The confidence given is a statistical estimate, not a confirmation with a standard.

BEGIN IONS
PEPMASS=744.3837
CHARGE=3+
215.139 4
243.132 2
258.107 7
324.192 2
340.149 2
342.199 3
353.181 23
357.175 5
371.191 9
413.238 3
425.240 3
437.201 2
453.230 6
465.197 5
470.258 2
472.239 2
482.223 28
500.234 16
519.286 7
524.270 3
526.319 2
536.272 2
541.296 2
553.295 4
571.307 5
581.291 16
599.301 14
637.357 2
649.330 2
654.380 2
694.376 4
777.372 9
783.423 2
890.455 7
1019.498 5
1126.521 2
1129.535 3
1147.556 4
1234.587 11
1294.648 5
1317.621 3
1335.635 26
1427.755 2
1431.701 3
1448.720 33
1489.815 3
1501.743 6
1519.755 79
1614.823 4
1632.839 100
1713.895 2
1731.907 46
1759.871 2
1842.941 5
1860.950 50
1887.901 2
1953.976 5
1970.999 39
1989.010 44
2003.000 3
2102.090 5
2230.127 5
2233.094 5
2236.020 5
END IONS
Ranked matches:
* ELQEVIALTSQELEESREK - confident, 99%
Mass error: -1.6 ppm
Cleavages seen: 14 of 18
Source protein: Golgin subfamily A member 3 (GOLGA3, Q08378)
Taxon: Homo sapiens
Stretches of unproven order: S16-K19
Labelled peaks: a2 215.14, b2 243.13, internal QE 258.11, internal EVI-H2O 324.19, internal EVI 342.20, b3-H2O 353.18, internal QEV 357.18, b3 371.19, internal EVIA 413.24, internal LQEV 470.26, a4 472.24, b4-H2O 482.22, b4 500.23, y4 519.29, a5 571.31, b5-H2O 581.29, b5 599.30, b6-H2O 694.38, y6 777.37, b7 783.42, y7 890.46, y8 1019.50, y9-H2O 1129.54, y9 1147.56, y10 1234.59, y11-H2O 1317.62, y11 1335.64, y12-NH3 1431.70, y12 1448.72, y13-H2O 1501.74, y13 1519.76, y14-H2O 1614.82, y14 1632.84, y15-H2O 1713.90, y15 1731.91, y16-H2O 1842.94, y16 1860.95, y17-H2O 1971.00, y17 1989.01, y18 2102.09

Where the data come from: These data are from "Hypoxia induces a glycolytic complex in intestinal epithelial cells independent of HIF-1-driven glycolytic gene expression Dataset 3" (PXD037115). The specimen is from Homo sapiens. Recorded for this sample: strain: Caco-2; material: cells. Proteins were subjected to digestion with trypsin. Source instrument: Q Exactive. These are deconvoluted peaks, so an ion of higher charge, the precursor included, can appear at its 1+ m/z.